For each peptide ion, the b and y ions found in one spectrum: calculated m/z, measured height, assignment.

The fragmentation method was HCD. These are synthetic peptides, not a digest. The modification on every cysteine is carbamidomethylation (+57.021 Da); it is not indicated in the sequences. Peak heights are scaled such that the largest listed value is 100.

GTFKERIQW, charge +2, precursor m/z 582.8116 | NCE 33
159.076(13)[b2] 205.097(19)[y1] 333.156(6)[y2] 360.195(7)[b6^2+] 416.737(4)[b7^2+] 430.243(26)[y6^2+] 434.240(1)[b4] 480.767(36)[b8^2+]
503.777(39)[y7^2+] 554.301(10)[y8^2+] 563.282(4)[b5] 602.341(24)[y4] 719.383(16)[b6] 731.383(100)[y5] 832.468(12)[b7] 859.478(87)[y6]
960.526(16)[b8] 1006.547(46)[y7]

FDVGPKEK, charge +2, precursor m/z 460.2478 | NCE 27
147.113(10)[y1] 263.103(81)[b2] 276.155(5)[y2] 279.666(2)[y5^2+] 329.200(60)[y6^2+] 362.171(8)[b3] 386.714(18)[y7^2+] 404.250(3)[y3]
419.193(3)[b4] 501.303(27)[y4] 558.325(99)[y5] 644.340(3)[b6] 657.393(100)[y6] 772.420(52)[y7]

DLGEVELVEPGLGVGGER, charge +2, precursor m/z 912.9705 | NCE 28
175.119(2)[y1] 229.118(13)[b2] 286.140(16)[b3] 415.182(28)[b4] 418.204(8)[y4] 514.251(13)[b5] 517.273(2)[y5] 574.294(8)[y6]
643.293(19)[b6] 687.378(2)[y7] 744.400(4)[y8] 756.377(23)[b7] 841.453(100)[y9] 855.446(12)[b8] 970.495(59)[y10] 984.488(5)[b9]
1069.564(36)[y11] 1182.648(16)[y12] 1311.690(17)[y13] 1410.759(5)[y14]

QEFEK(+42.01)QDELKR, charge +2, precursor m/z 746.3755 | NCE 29
175.119(52)[y1] 258.108(46)[b2] 303.214(26)[y2] 405.177(13)[b3] 416.298(23)[y3] 479.769(39)[y7^2+] 534.219(13)[b4] 544.291(16)[y8^2+]
545.341(47)[y4] 617.825(86)[y9^2+] 660.367(60)[y5] 682.346(25)[y10^2+] 788.426(91)[y6] 958.532(97)[y7] 1087.574(59)[y8] 1234.643(100)[y9]

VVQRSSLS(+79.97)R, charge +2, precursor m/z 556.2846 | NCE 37
175.119(49)[y1] 199.144(100)[b2] 327.203(17)[b3] 483.304(47)[b4] 570.336(19)[b5] 657.368(39)[b6] 770.452(21)[b7]

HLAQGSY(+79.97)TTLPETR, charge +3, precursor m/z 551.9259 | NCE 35
175.119(22)[y1] 251.150(17)[b2] 251.635(21)[y4^2+] 276.167(34)[y2] 322.187(4)[b3] 405.209(13)[y3] 450.246(6)[b4] 502.262(100)[y4]
507.267(5)[b5] 594.299(9)[b6] 615.346(14)[y5] 716.394(7)[y6] 817.441(6)[y7] 837.329(4)[b7]

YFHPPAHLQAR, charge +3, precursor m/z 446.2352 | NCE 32
175.119(3)[y1] 246.156(2)[y2] 311.139(1)[b2] 312.682(12)[y5^2+] 348.201(4)[y6^2+] 374.215(10)[y3] 396.727(35)[y7^2+] 425.703(1)[b7^2+]
445.254(100)[y8^2+] 448.198(14)[b3] 487.299(18)[y4] 513.783(6)[y9^2+] 624.358(6)[y5] 695.395(8)[y6] 713.341(3)[b6] 792.448(21)[y7]
889.500(7)[y8]

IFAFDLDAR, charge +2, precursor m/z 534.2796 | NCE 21
246.156(6)[y2] 261.160(53)[b2] 332.197(21)[b3] 361.183(4)[y3] 368.685(3)[y6^2+] 474.267(9)[y4] 477.738(10)[y8^2+] 479.265(3)[b4]
589.294(18)[y5] 594.292(5)[b5] 736.362(29)[y6] 807.400(100)[y7] 822.403(3)[b7] 954.468(23)[y8]

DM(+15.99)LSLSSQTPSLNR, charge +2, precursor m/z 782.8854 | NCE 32
175.119(8)[y1] 263.070(100)[b2] 289.162(9)[y2] 376.154(30)[b3] 402.246(3)[y3] 463.186(21)[b4] 489.278(4)[y4] 576.270(3)[b5]
586.331(64)[y5] 663.302(4)[b6] 687.378(27)[y6] 815.437(15)[y7] 902.469(40)[y8] 979.440(2)[b9] 989.501(80)[y9] 1102.585(34)[y10]
1189.617(41)[y11] 1302.701(13)[y12]

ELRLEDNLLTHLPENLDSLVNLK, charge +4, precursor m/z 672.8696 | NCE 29
147.113(4)[y1] 260.197(5)[y2] 293.700(2)[y5^2+] 337.216(3)[y6^2+] 374.240(19)[y3] 399.235(1)[b3] 435.719(6)[b7^2+] 473.308(45)[y4]
483.268(2)[b12^3+] 492.261(6)[b8^2+] 586.392(20)[y5] 599.327(1)[b10^2+] 621.340(1)[y11^2+] 634.342(3)[b16^3+] 641.362(2)[b5] 667.857(16)[b11^2+]
673.424(70)[y6] 701.695(2)[b18^3+] 724.399(38)[b12^2+] 739.390(1)[b19^3+] 756.389(12)[b6] 772.925(2)[b13^2+] 788.451(81)[y7] 796.936(3)[y14^2+]
837.446(46)[b14^2+] 853.478(7)[y15^2+] 870.432(32)[b7] 894.468(100)[b15^2+] 901.535(8)[y8] 951.010(10)[b16^2+] 983.516(14)[b8] 1008.523(7)[b17^2+]
1015.578(2)[y9] 1052.039(5)[b18^2+] 1096.600(4)[b9] 1108.582(1)[b19^2+] 1197.647(4)[b10] 1223.669(2)[y21^2+] 1241.674(7)[y11] 1334.706(2)[b11]
1447.790(9)[b12]

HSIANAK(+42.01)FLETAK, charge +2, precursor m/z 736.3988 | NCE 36
147.113(30)[y1] 218.150(23)[y2] 225.098(100)[b2] 319.198(34)[y3] 338.182(20)[b3] 382.706(16)[b7^2+] 409.219(12)[b4] 448.240(22)[y4]
456.240(9)[b8^2+] 523.262(10)[b5] 561.324(25)[y5] 594.299(17)[b6] 708.393(28)[y6] 764.405(39)[b7] 878.498(14)[y7] 911.473(32)[b8]
949.535(11)[y8] 1024.557(7)[b9] 1063.578(13)[y9] 1134.615(25)[y10] 1153.600(8)[b10] 1247.699(15)[y11] 1334.731(20)[y12]

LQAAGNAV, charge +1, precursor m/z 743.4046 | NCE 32
189.123(4)[y2] 242.150(81)[b2] 303.166(6)[y3] 313.187(100)[b3] 360.188(4)[y4] 384.224(18)[b4] 431.225(8)[y5] 441.246(8)[b5]
502.262(15)[y6] 555.289(12)[b6] 626.326(23)[b7] 630.321(2)[y7]